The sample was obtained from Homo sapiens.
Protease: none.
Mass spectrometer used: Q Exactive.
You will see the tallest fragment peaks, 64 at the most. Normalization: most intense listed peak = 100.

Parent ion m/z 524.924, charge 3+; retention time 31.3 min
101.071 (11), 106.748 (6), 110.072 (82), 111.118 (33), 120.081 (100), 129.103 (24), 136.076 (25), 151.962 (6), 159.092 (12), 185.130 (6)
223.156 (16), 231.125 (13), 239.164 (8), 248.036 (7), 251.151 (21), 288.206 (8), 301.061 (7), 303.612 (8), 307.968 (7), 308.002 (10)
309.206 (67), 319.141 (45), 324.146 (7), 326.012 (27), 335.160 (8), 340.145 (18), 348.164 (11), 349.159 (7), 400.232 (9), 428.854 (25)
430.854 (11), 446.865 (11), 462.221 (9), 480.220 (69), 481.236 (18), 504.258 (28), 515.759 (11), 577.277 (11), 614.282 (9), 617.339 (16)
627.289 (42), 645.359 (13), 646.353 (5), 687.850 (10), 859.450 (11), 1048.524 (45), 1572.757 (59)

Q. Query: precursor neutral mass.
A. From (m/z − 1.00728) × 3 we get 1571.750 Da.

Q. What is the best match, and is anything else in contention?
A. HLDNFSNQIGKHY, 99%

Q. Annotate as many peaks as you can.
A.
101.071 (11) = imm Q, 106.748 (6) = unknown, 110.072 (82) = imm H, 111.118 (33) = unknown, 120.081 (100) = imm F, 129.103 (24) = unknown, 136.076 (25) = imm Y, 151.962 (6) = unknown, 159.092 (12) = unknown, 185.130 (6) = unknown
223.156 (16) = a2, 231.125 (13) = unknown, 239.164 (8) = unknown, 248.036 (7) = unknown, 251.151 (21) = b2, 288.206 (8) = unknown, 301.061 (7) = unknown, 303.612 (8) = unknown, 307.968 (7) = unknown, 308.002 (10) = unknown
309.206 (67) = unknown, 319.141 (45) = y2, 324.146 (7) = unknown, 326.012 (27) = unknown, 335.160 (8) = unknown, 340.145 (18) = unknown, 348.164 (11) = b3-H2O, 349.159 (7) = unknown, 400.232 (9) = unknown, 428.854 (25) = unknown
430.854 (11) = unknown, 446.865 (11) = unknown, 462.221 (9) = unknown, 480.220 (69) = b4, 481.236 (18) = unknown, 504.258 (28) = y4, 515.759 (11) = unknown, 577.277 (11) = unknown, 614.282 (9) = unknown, 617.339 (16) = y5
627.289 (42) = b5, 645.359 (13) = unknown, 646.353 (5) = unknown, 687.850 (10) = unknown, 859.450 (11) = y7, 1048.524 (45) = unknown, 1572.757 (59) = p

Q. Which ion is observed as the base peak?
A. The peak at m/z 120.081 belongs to imm F, i.e. the immonium ion of phenylalanine.

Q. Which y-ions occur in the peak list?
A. y2, y4, y5 and y7.